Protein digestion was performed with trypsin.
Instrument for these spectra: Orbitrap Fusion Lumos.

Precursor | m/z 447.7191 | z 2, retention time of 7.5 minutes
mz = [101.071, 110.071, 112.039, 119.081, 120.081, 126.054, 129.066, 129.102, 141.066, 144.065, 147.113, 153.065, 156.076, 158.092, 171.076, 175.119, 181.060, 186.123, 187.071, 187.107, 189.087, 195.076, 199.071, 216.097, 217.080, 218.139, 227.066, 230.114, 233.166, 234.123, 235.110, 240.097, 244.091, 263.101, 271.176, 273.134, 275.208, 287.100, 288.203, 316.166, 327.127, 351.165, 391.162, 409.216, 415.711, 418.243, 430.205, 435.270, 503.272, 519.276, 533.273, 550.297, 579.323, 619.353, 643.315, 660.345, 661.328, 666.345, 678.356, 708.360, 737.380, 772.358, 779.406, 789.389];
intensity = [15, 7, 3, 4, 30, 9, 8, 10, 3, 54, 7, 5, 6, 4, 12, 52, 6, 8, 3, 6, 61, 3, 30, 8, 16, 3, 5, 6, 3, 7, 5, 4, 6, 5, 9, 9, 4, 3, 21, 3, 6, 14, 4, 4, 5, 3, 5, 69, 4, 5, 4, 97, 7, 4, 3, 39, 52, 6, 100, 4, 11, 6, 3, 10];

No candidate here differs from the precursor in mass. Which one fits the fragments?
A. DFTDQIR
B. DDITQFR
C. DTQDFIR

Answer: C (DTQDFIR). Matched b and y ions per candidate: 4 for A, 2 for B and 7 for C.

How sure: very strong
Annotated peaks:
immonium Q	101.071
immonium F	120.081
y(1)-NH3+	158.092
y(1)+	175.119
a(2)+	189.087
b(2)-H2O+	199.071
QD-CO internal	216.097
b(2)+	217.080
TQ internal	230.114
QD internal	244.091
DF internal	263.101
y(2)-NH3+	271.176
y(2)+	288.203
b(3)-H2O+	327.127
QDF internal	391.162
y(3)-NH3+	418.243
y(3)+	435.270
y(4)-NH3+	533.273
y(4)+	550.297
y(5)-H2O+	660.345
y(5)-NH3+	661.328
y(5)+	678.356
y(6)+	779.406